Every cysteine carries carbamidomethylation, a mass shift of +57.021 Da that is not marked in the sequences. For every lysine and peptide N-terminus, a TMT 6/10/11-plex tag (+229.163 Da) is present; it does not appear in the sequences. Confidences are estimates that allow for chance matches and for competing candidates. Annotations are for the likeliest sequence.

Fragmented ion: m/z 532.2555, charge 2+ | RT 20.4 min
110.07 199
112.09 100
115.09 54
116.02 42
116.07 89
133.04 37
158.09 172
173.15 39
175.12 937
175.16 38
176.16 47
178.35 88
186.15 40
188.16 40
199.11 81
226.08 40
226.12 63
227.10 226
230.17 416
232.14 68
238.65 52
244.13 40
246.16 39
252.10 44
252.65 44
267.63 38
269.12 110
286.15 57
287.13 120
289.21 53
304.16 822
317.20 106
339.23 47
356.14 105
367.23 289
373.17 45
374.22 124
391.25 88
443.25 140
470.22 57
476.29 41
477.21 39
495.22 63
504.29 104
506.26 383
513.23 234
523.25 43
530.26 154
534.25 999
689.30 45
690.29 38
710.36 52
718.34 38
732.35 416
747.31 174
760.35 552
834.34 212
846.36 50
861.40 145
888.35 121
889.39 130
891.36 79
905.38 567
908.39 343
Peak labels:
175.12  y1
304.16  y2
530.26  y4
690.29  y5
747.31  y6
317.20  b1
374.22  b2
534.25  b3
760.35  b5
889.39  b6
158.09  y1-17
286.15  y2-18
287.13  y2-17
513.23  y4-17
289.21  a1
506.26  a3
732.35  a5
861.40  a6
523.25  precursor-18^2
199.11  PE-28 internal
227.10  PE internal
356.14  PEE internal
112.09  immonium R-17
133.04  immonium C(cam)
230.17  tag ion
Possible peptides:
1. SGCPEER (98%)
Mods: only the fixed ones
Elemental formula: C39[13C]4H71N12[15N]O16S
Calculated mass: 1062.4967 Da
Bond coverage: 5 of 6
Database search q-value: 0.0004
Taxon: Mus musculus
Measured neutral mass: 1062.496 Da
Residues the ladder does not order: P4-E5

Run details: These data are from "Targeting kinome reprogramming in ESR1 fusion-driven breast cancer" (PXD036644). Species in the dataset: Homo sapiens and Mus musculus. Experimental condition: material: patient-derived xenograft tumor; clinical group: ER-positive breast cancer; fraction: 04. Proteins were subjected to digestion with trypsin. For these measurements the instrument was LTQ Orbitrap and fragmentation was done by HCD.